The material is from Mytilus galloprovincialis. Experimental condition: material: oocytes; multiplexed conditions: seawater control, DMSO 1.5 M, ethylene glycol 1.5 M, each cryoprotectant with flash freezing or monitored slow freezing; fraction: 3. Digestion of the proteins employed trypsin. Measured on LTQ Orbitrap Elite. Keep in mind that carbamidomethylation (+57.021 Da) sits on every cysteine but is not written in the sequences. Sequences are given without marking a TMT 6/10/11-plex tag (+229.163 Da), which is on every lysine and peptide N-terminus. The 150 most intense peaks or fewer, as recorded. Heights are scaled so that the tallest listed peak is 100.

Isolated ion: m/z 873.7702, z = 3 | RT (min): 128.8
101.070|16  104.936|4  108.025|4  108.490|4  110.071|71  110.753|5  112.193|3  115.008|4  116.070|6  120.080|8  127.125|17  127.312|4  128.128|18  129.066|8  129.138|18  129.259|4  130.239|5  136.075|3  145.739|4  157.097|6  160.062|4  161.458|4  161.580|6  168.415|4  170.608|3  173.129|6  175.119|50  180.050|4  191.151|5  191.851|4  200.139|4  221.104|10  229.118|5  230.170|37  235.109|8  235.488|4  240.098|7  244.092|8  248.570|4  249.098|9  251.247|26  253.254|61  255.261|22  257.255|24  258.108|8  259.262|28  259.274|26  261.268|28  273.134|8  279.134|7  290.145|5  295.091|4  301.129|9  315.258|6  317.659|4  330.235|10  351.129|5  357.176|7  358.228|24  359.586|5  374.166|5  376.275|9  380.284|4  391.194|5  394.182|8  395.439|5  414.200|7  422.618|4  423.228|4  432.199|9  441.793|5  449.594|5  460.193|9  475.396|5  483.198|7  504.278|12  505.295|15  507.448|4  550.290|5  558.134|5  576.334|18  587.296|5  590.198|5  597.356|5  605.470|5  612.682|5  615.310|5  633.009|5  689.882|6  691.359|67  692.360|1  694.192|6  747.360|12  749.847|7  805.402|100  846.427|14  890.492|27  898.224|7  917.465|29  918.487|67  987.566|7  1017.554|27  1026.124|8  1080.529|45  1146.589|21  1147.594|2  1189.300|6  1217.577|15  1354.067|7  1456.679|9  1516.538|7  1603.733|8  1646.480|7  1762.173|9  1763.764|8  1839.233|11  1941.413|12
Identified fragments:
  175.119 y1
  290.145 y2
  391.194 y3
  504.278 y4
  747.360 y6
  846.427 y7
  917.465 y8
  1080.529 y9
  1217.577 y10
  358.228 b1
  505.295 b2
  576.334 b3
  691.359 b4
  805.402 b5
  918.487 b6
  1017.554 b7
  1146.589 b8
  374.166 y3-NH3
  615.310 y5-H2O
  1456.679 y12-NH3
  330.235 a1
  890.492 a6
  229.118 int(VE)
  235.109 int(YA)
  240.098 int(EQ-H2O)
  244.092 int(NE)
  258.108 int(EQ)
  273.134 int(HY-CO)
  301.129 int(HY)
  357.176 int(VEQ)
  394.182 int(QQH)
  414.200 int(ADNL)
  101.070 imm(Q)
  110.071 imm(H)
  120.080 imm(F)
  136.075 imm(Y)
  230.170 intact tag
  127.125 tag reporter
  128.128 tag reporter
  129.138 tag reporter
  692.360 b4 isotope
  1147.594 b8 isotope
Top hit: QFADNLVEQQHYAVNEITDR 0.99
Modifications: only the fixed ones
Calculated monoisotopic mass: 2618.2928 Da
Mass error: -1.5 ppm
Share of listed intensity explained: 58%
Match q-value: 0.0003
Protein: Spectrin beta (MGAL_10B013997, A0A8B6ERW8)
Position in protein: 876-895
Species: Mytilus galloprovincialis
Neutral mass: 2618.289 Da